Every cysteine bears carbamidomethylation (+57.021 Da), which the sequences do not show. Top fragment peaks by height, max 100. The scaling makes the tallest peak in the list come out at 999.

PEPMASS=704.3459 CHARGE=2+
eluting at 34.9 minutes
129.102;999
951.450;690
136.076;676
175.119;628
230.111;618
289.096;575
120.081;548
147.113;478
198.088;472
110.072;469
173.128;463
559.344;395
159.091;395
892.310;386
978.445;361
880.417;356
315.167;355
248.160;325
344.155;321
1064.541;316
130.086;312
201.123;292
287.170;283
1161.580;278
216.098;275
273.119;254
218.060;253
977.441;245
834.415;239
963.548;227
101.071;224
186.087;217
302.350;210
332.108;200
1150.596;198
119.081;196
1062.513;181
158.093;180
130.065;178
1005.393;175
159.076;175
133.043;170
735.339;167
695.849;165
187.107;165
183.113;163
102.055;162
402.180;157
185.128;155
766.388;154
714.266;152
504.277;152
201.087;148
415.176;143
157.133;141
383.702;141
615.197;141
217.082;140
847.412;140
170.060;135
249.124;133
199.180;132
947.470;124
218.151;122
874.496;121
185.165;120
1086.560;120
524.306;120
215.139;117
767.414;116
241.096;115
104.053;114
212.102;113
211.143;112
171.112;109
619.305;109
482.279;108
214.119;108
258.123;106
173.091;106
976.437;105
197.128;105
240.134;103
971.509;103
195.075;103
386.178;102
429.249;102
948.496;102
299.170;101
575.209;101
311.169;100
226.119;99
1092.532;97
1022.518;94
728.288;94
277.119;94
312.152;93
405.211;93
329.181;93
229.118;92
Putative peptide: WADSM[+15.9949]LEPTLTK
Match confidence: 90%
Calculated monoisotopic mass: 1406.6752 Da
Mass error: +1.5 ppm
Matched intensity: 16%
Cleavages seen: 4 of 11
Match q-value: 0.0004
Measured neutral mass: 1406.677 Da
Order not fixed by the main ion series: W1-A2, D3-E7, P8-L10
Annotation:
y1-H2O	129.102
y1	147.113
y5	559.344
imm(W)	159.091
y2	248.160
y1-NH3	130.086
imm(E)	102.055
y10-CH4SO	1086.560
imm(M)	104.053
b2	258.123

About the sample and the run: Origin (species): Giardia duodenalis assemblage B. Sample details: strain: WBC6; material: trophozoites; genotype: wild type (untransfected); medium: modified TYI-S-33. Enzyme: trypsin. Acquisition details: instrument Q Exactive HF, fragmentation HCD.